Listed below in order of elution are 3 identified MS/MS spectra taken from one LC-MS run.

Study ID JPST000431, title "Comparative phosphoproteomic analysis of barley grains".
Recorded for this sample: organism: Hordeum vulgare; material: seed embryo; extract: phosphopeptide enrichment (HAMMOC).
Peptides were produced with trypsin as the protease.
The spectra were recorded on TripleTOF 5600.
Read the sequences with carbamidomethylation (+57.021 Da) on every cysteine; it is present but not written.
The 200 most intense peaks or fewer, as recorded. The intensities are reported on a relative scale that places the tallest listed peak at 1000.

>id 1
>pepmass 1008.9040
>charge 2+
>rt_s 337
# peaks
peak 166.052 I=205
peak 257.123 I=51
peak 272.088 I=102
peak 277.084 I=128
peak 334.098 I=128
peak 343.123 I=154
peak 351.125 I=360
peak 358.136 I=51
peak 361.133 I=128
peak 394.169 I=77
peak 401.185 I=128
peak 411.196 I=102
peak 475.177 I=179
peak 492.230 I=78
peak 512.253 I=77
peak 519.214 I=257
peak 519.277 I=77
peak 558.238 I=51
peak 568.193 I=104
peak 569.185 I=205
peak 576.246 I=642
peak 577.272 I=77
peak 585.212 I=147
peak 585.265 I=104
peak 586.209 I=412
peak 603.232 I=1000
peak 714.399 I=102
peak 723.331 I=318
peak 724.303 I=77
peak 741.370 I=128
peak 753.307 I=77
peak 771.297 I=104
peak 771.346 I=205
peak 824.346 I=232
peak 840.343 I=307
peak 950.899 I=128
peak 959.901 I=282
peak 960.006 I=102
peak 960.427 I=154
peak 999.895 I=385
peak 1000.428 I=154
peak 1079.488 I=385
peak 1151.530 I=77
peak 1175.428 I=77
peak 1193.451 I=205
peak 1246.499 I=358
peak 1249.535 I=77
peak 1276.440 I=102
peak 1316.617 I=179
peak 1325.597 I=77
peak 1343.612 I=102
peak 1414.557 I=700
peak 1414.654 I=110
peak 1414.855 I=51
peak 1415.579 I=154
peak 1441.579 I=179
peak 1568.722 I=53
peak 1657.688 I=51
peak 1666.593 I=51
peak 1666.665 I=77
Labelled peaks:
y1 166.052
int. AGQ 257.123
b3-H2O 272.088
y2-NH3 277.084
b4-H2O 343.123
y3 351.125
b4 361.133
int. ANQP 411.196
b5 475.177
y5 519.214
y6 576.246
b6-H2O 585.212
b6-NH3 586.209
b6 603.232
b8-H2O 753.307
y8 824.346
b9-H3PO4 840.343
precursor-H3PO4++ 959.901
precursor-H2O++ 999.895
y11 1079.488
b12-H2O 1175.428
b12 1193.451
y12 1246.499
y14-H3PO4 1316.617
b14-H3PO4 1343.612
y14 1414.557
b14 1441.579
b17-H3PO4 1568.722
b17 1666.665
Plausible peptides: {"DSSANQPAS(+79.97)PGTTFGPAGQM(+15.99)": "99%"}
PTMs: phosphorylation on S9 and oxidation on M20 | Theoretical neutral mass: 2015.7932 Da | Precursor error: +0.1 ppm | Cleavage: one end was not made by the enzyme

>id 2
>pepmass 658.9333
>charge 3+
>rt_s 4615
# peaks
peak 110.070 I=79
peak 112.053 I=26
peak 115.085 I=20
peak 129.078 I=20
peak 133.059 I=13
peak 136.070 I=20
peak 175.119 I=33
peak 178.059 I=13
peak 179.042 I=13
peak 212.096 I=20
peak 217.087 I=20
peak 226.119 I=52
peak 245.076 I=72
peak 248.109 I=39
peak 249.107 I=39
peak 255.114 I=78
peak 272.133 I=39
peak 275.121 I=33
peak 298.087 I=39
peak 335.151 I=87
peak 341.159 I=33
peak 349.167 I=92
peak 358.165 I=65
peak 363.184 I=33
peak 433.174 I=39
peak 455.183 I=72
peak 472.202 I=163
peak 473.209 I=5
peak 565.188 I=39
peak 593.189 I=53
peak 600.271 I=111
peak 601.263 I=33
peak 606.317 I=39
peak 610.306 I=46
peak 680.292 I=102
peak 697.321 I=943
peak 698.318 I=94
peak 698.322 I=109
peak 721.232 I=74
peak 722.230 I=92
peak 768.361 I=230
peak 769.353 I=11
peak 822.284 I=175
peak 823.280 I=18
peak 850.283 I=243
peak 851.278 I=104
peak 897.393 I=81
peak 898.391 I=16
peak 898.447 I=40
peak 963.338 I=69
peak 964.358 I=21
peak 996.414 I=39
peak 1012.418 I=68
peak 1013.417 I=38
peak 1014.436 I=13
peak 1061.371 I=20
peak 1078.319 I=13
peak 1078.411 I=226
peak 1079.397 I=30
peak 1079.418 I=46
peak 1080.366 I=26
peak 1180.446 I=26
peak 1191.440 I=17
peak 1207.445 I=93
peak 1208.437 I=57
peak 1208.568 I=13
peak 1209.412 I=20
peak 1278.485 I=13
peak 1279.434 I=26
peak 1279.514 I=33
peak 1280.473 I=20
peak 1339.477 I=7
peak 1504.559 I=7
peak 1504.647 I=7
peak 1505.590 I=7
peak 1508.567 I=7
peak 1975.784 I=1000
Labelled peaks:
imm H 110.070
y1 175.119
int. PQ 226.119
int. DE 245.076
b2 272.133
y2 335.151
y5++ 349.167
y3-NH3 455.183
y3 472.202
y3 M+1 473.209
y4 600.271
y5-NH3 680.292
y5 697.321
y5 M+1 698.318
y5 M+1 698.322
b5 721.232
y6 768.361
a6 822.284
b6 850.283
y7 897.393
y7 M+1 898.391
y8 1012.418
y8 M+1 1013.417
b8-NH3 1061.371
b8 1078.411
b8 M+1 1079.418
b9 1207.445
b10 1278.485
Plausible peptides: {"DRCCQ(+0.98)ELDEAPQHCR": "90%"}
PTMs: deamidation on Q5 | Theoretical neutral mass: 1973.7778 Da | Precursor error: +0.1 ppm

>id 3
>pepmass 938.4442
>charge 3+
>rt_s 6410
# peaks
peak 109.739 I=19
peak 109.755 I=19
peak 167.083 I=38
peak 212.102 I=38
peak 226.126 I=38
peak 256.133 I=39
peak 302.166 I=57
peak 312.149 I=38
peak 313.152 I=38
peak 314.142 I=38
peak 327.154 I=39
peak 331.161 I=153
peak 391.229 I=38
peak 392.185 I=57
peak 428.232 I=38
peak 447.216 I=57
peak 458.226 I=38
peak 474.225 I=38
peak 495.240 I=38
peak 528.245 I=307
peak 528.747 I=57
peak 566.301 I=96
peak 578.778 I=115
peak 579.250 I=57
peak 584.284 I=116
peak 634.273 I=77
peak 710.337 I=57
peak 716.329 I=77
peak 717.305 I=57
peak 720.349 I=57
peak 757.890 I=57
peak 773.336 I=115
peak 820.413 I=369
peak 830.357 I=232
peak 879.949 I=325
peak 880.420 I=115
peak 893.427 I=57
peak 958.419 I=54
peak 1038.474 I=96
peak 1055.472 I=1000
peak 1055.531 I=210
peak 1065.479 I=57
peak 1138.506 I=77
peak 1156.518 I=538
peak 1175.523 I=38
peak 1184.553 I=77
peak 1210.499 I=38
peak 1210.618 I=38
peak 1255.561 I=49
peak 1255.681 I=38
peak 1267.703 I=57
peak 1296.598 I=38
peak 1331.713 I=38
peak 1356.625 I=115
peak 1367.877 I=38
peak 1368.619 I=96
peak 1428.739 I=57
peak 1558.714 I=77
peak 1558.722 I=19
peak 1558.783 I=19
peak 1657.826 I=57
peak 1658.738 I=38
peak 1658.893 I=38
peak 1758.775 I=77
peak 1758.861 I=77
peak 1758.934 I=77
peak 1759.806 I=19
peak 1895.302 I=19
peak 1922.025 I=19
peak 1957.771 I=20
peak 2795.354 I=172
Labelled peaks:
b3-H2O 212.102
b4-H2O 313.152
b4 331.161
y4 447.216
y12++ 528.245
y12++ M+1 528.747
b7-H2O 566.301
y7 716.329
y8 773.336
y9 830.357
y11 958.419
y12 1055.472
b13-H2O 1065.479
y13-H2O 1138.506
y13 1156.518
b14 1184.553
y15 1356.625
b16-H2O 1368.619
b18 1558.722
b19 1657.826
b20 1758.861
Plausible peptides: {"ATGTPGVGAQDGATTTATVTPGAGGPGN(+0.98)GQDK": "85%"}
PTMs: deamidation on N28 | Theoretical neutral mass: 2812.3111 Da | Precursor error: -0.1 ppm